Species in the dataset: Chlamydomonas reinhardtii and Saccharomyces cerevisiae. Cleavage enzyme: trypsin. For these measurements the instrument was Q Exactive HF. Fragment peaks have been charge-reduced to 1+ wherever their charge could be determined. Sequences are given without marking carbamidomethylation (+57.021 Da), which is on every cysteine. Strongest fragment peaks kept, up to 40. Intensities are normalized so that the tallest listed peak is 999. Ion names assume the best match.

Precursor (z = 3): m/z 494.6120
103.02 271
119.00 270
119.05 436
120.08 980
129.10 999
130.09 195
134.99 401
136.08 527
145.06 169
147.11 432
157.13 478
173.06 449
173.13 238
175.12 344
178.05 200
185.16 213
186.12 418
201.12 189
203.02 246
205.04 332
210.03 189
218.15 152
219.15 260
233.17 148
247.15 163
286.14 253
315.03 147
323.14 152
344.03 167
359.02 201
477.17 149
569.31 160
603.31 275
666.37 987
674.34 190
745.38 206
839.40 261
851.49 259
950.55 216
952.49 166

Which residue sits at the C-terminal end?
R, arginine.

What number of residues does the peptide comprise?
The peptide is 13 residues long.

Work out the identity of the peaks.
120.08 [imm(F)] | 145.06 [a1] | 173.06 [b1] | 175.12 [y1] | 286.14 [b2] | 569.31 [y5] | 666.37 [y6] | 851.49 [y8] | 950.55 [y9]

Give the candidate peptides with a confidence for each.
(carb)-ELFVVGKPIGHSR
Conf.: high

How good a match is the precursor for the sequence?
The calculated m/z is 494.6123, so the error is -0.6 ppm.

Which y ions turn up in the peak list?
y1, y5, y6, y8 and y9.

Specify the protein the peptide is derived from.
Pentafunctional AROM polypeptide (ARO1, P08566, Saccharomyces cerevisiae), residues 1308 to 1320.